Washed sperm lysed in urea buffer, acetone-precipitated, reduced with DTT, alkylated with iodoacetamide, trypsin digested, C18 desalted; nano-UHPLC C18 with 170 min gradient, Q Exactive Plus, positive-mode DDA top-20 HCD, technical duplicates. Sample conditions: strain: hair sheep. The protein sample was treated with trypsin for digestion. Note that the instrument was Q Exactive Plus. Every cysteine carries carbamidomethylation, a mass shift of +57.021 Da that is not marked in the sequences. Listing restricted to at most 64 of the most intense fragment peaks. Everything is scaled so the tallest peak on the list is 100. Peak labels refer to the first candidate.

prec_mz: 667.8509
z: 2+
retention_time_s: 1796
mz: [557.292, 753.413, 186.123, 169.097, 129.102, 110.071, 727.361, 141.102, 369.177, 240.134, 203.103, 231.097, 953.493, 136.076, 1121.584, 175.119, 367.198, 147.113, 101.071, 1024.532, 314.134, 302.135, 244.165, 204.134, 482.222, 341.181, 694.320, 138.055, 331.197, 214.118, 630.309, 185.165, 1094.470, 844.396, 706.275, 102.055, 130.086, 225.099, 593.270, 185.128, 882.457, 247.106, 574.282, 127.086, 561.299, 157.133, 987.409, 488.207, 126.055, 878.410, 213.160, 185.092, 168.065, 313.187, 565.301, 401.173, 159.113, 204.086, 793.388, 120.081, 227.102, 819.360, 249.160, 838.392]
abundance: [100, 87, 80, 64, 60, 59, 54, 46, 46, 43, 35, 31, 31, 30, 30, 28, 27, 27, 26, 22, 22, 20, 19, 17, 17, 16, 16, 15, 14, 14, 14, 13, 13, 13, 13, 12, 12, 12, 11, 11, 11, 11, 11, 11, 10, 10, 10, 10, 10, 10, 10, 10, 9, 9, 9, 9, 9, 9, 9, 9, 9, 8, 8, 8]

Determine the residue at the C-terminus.
K, that is, lysine.

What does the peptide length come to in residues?
It has 13 residues.

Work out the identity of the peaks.
147.113: y1 | 244.165: y2 | 331.197: y3 | 557.292: y5 | 753.413: y7 | 882.457: y8 | 953.493: y9 | 1024.532: y10 | 1121.584: y11 | 561.299: y11^2 | 214.118: b2 | 129.102: y1-H2O | 130.086: y1-NH3 | 313.187: y3-H2O | 186.123: a2 | 240.134: int(PAA) | 314.134: int(PES) | 369.177: int(PAAE) | 565.301: int(PAAEPV) | 102.055: imm E

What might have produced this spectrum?
NVPAAEPVPESPK
Match probability: 99%

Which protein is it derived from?
Adenylate kinase 2 (AK2, A0AC11C3V2), residues 4 to 16.

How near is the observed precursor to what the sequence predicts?
Since the calculated m/z is 667.8512, the error works out to -0.4 ppm.

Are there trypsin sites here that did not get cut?
None present.

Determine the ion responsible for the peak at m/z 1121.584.
You are looking at y11 at m/z 1121.584, which corresponds to the last 11 residues (PAAEPVPESPK), charge 1+.